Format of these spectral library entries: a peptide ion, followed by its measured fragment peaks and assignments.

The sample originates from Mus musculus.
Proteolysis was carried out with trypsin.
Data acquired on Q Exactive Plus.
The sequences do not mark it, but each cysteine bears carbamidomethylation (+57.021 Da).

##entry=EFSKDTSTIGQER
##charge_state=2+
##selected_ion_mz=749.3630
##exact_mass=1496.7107
#peak_mz;Abundance;Annotation
120.081;0.081;imm. F
129.103;0.728;
136.076;0.057;
171.076;0.046;
175.119;0.200;y1
198.124;0.088;internal SK-H2O
199.107;0.043;
216.135;0.466;internal SK
217.082;0.019;internal DT
226.119;0.019;
230.113;0.018;
231.112;0.093;
249.124;0.354;a2
259.108;0.059;b2-H2O
277.119;0.136;b2
286.102;0.021;internal DTS-H2O
304.114;0.022;internal DTS
304.161;0.054;y2
313.151;0.029;internal SKD-H2O
328.118;0.018;
331.161;0.077;internal SKD
346.141;0.085;b3-H2O
364.151;0.027;b3
416.264;0.025;
432.217;0.060;y3
442.193;0.024;
456.224;0.048;
474.233;0.024;b4-H2O
489.242;0.428;y4
519.243;0.019;
539.247;0.177;
540.173;0.019;
557.253;0.018;
567.791;0.077;y10²⁺
571.250;0.053;
589.262;0.216;b5-H2O
602.327;0.221;y5
602.801;0.019;y11-NH3²⁺
607.273;0.102;b5
611.310;0.117;y11²⁺
637.224;0.166;
644.373;0.167;
672.295;0.019;
684.839;0.026;y12²⁺
685.351;0.018;
690.304;0.056;b6-H2O
703.376;0.222;y6
708.320;0.026;b6
731.354;0.095;
732.346;0.061;
740.359;0.264;precursor-H2O²⁺
740.859;0.267;precursor-H2O²⁺+i
790.406;0.425;y7
873.442;0.057;y8-H2O
878.401;0.022;
891.453;0.660;y8
893.449;0.048;
894.442;0.021;
988.472;0.066;y9-H2O
989.463;0.026;y9-NH3
1006.480;1.000;y9
1134.577;0.145;y10
1203.594;0.025;y11-H2O
1221.610;0.214;y11
$$$$
P(correct): 99%